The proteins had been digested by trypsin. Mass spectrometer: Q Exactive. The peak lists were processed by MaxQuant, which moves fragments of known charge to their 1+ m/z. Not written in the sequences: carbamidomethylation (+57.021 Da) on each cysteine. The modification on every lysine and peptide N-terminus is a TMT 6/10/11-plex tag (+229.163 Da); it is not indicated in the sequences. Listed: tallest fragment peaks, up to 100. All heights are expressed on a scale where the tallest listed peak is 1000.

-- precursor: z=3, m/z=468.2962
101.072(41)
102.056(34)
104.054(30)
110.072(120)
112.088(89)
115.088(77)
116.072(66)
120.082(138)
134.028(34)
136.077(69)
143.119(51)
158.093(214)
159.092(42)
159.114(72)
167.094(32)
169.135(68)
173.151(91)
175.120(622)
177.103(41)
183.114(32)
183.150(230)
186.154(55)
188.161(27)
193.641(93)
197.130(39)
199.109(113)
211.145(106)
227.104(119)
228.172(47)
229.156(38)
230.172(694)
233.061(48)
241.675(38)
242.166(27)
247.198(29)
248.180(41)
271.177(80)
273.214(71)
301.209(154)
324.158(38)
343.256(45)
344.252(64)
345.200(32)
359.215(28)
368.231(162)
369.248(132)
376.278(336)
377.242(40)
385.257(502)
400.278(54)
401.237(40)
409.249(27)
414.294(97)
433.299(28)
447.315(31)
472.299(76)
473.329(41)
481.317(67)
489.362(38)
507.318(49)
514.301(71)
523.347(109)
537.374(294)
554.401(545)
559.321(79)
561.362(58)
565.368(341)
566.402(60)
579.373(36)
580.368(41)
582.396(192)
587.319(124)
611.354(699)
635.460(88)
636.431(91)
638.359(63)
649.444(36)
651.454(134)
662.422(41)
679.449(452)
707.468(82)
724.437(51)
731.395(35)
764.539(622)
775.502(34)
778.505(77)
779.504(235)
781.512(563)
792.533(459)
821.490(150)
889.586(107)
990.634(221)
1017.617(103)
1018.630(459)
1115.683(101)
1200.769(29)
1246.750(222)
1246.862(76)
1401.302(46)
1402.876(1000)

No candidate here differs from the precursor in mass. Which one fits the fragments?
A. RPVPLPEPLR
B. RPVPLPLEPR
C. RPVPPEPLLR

Answer: A, RPVPLPEPLR. Matched ions (b and y): 15 for A, 12 for B and 9 for C.

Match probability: 0.99
Assigned peaks: 1402.876 prec; 611.354 y5; 230.172 tag ion; 175.120 y1; 764.539 a5; 554.401 a3; 385.257 y3; 1018.630 b7; 792.533 b5; 679.449 b4; 565.368 b3-NH3; 990.634 a7; 158.093 y1-NH3; 582.396 b3; 368.231 y3-NH3; 821.490 y7; 651.454 a4; 889.586 b6; 1017.617 y9; 1115.683 b8; 193.641 b1++; 112.088 imm(R-NH3); 271.177 y2-NH3; 514.301 y4; 724.437 y6; 662.422 b4-NH3; 324.158 internal-PEP; 102.056 imm(E); 775.502 b5-NH3; 242.166 b2++